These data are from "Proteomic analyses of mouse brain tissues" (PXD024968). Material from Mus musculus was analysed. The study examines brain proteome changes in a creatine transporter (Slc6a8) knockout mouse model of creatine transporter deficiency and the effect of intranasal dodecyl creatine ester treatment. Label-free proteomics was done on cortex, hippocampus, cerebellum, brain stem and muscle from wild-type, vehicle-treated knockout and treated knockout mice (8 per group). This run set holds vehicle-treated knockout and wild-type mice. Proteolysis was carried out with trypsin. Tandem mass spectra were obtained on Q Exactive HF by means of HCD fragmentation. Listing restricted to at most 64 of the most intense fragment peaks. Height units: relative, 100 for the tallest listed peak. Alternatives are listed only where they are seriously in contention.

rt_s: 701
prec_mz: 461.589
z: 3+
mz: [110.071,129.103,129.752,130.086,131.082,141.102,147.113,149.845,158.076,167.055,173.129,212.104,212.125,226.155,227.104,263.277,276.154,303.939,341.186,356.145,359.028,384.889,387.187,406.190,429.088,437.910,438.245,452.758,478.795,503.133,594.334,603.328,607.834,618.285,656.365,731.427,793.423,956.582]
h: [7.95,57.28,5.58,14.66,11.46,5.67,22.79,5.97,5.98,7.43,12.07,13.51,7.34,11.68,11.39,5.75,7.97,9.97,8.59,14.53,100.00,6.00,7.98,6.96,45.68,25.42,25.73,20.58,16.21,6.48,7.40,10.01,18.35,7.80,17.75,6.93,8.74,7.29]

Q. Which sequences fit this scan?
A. APEEPKKVVEEK
Reliability: firm, 99%
Other possibilities: n/a

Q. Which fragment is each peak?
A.
129.103,y1-H2O+
438.245,y11+++ iso1
437.910,y11+++
147.113,y1+
607.834,y10++
656.365,y11++
478.795,y8++
130.086,y1-NH3+
356.145,int PEE
603.328,y5+
387.187,y3-H2O+
276.154,y2+
956.582,y8+
731.427,y6+
141.102,a2+